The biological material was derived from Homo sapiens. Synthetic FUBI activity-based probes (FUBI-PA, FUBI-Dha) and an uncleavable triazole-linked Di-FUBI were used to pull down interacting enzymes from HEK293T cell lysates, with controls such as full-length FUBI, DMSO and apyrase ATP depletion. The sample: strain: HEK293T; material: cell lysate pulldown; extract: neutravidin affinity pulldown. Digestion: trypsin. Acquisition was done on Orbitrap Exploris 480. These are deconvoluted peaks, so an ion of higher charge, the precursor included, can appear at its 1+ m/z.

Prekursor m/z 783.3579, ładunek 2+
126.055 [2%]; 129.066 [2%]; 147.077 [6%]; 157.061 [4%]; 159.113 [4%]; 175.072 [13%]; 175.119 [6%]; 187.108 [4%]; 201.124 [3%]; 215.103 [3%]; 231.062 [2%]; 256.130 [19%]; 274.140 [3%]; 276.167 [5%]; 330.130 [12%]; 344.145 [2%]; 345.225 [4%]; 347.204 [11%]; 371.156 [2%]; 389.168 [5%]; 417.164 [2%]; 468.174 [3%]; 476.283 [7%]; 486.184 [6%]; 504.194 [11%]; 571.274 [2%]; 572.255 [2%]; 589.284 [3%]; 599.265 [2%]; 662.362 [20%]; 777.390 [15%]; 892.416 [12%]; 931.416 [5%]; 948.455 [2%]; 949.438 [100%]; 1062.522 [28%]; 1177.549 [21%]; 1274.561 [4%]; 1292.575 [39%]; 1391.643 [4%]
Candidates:
#1 SSVN[+0.9840]NQPSMKEESK (prob. 55%)
Labelled peaks: {"y11": 1292.575, "y10": 1177.549, "b3-18": 256.130, "b2": 175.072, "a2": 147.077, "b5-17": 486.184, "b4": 389.168, "y11-18": 1274.561, "y12": 1391.643, "b2-18": 157.061, "y10^2": 589.284, "b3": 274.140, "b4-18": 371.156}